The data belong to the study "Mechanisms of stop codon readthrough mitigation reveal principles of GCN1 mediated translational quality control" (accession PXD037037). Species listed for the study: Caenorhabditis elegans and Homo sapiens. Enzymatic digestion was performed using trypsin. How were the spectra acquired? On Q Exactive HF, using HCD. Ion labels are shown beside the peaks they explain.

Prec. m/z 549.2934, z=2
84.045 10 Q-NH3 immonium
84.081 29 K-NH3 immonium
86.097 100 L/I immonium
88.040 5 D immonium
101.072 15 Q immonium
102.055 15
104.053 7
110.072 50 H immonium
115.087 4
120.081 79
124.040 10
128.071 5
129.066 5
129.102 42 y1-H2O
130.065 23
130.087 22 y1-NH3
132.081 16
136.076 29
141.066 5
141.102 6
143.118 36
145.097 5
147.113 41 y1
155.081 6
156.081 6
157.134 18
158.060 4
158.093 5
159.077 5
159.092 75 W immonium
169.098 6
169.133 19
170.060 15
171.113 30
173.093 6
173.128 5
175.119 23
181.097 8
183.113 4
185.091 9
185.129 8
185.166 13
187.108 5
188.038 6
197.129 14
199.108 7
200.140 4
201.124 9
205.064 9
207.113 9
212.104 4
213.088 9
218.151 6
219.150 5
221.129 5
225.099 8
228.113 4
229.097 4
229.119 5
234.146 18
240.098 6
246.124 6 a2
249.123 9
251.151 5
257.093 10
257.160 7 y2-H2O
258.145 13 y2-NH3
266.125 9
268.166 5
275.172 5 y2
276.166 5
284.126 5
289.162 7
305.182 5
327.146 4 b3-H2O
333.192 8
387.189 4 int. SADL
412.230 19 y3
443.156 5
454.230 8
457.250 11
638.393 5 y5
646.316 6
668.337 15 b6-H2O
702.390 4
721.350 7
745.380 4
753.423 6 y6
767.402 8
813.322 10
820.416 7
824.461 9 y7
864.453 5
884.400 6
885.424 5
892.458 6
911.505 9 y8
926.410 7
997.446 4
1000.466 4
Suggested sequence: WSADLIHQK
Reliability: high, 99%
Precursor error: +5.2 ppm | Intensity explained: 40% | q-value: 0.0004 | Protein match: Paralyzed arrest at two-fold protein 6 (pat-6, O16785) | Residues: 181-189 | Observed mass: 1096.572 Da | Stretches of unproven order: none